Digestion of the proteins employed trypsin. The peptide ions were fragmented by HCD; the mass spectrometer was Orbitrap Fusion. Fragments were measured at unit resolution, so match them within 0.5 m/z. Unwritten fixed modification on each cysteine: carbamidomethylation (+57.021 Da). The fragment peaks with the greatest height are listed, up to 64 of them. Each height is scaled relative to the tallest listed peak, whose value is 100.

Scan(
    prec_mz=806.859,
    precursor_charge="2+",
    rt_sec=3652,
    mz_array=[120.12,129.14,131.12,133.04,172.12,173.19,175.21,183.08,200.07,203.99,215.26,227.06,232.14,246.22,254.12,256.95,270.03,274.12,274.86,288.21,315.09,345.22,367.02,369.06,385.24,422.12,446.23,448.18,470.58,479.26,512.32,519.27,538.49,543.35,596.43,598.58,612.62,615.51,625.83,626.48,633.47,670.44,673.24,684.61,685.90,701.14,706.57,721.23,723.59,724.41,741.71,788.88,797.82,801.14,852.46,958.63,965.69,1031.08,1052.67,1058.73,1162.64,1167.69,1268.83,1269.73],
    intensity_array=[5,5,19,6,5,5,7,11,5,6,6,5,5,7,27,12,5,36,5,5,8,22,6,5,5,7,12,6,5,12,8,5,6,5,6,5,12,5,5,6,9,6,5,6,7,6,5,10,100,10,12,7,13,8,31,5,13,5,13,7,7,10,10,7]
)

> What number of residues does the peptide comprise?
It has 14 residues.

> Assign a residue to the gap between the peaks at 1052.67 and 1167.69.
Delta = 115.02; match: aspartate (D) (residue mass 115.03).

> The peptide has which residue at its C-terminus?
Arginine, written R.

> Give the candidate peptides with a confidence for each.
LCATDSLEPFGSCR (confidence 99%)

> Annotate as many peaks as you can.
120.12 → imm. F
175.21 → y1
246.22 → a2
274.12 → b2
345.22 → b3
422.12 → y3
446.23 → b4
479.26 → y4
543.35 → b5-H2O
626.48 → y5
670.44 → y12++
723.59 → y6
724.41 → y6 isotope
741.71 → y13-H2O++
797.82 → precursor-H2O++
852.46 → y7
965.69 → y8
1052.67 → y9
1167.69 → y10
1268.83 → y11
1269.73 → y11 isotope

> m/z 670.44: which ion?
m/z 670.44 is due to y12++, that is, the last 12 residues (ATDSLEPFGSCR), charge 2+.

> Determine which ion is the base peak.
The peak at m/z 723.59 is assigned to y6, which represents the last 6 residues (PFGSCR), charge 1+.

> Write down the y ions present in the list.
y1, y3, y4, y5, y6, y7, y8, y9, y10, y11 and y12.